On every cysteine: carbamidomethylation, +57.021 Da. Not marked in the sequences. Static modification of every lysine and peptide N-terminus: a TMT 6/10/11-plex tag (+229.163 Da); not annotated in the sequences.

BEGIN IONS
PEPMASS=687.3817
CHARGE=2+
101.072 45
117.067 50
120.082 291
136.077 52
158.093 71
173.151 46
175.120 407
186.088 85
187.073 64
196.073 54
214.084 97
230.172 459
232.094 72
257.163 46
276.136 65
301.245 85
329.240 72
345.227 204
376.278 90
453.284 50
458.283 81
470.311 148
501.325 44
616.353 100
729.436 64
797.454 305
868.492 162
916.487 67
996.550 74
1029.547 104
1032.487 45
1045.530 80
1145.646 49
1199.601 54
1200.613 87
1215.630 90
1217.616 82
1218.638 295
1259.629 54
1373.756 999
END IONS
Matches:
1) VQ(+0.98)ASIQGDAVR 99%
Chemical formula: C55[13C]4H101N16[15N]O20 | Theoretical neutral mass: 1372.7513 Da | Bond coverage: 6 of 10 | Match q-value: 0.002 | From protein: Nucleotide-binding protein H16_A3060 (H16_A3060, Q0K786) | Stretches of unproven order: A3-S4, Q6-D8, A9-V10
Peaks accounted for:
ion	m/z
y1	175.120
y3	345.227
y9	916.487
y10	1045.530
b1	329.240
b2	458.283
b4	616.353
b5	729.436
b8	1029.547
y1-NH3	158.093
y2-NH3	257.163
a1	301.245
a3	501.325
imm Q	101.072
intact tag	230.172

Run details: The biological source of the sample is Cupriavidus necator H16. Recorded for this sample: strain: H16; material: cells. Proteolysis: trypsin. The spectra were recorded on Q Exactive. Where isotope peaks gave a fragment's charge, it was converted to its singly charged m/z.